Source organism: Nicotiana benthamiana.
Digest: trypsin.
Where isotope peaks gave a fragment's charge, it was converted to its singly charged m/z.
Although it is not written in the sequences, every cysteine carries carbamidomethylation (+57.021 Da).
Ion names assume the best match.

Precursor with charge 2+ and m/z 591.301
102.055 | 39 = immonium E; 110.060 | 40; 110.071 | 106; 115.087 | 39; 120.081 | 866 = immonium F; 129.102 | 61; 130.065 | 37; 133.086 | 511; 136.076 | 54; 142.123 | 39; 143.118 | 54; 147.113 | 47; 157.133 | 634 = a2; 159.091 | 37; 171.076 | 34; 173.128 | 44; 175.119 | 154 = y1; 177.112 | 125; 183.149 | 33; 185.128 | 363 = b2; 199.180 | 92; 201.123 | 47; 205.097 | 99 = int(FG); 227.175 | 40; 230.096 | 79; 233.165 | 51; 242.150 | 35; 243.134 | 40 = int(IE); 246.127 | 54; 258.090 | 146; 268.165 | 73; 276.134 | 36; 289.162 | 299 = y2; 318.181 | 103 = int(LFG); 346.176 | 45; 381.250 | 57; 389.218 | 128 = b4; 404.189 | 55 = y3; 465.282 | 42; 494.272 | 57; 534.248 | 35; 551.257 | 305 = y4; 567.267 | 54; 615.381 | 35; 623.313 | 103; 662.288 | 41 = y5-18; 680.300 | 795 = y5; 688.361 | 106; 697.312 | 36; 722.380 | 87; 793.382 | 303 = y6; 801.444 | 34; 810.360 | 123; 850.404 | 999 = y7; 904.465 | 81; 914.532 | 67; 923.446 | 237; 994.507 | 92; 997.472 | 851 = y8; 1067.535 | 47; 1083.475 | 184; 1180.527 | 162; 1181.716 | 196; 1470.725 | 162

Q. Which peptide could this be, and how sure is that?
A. ALFGIEFDNR (prob. 0.99)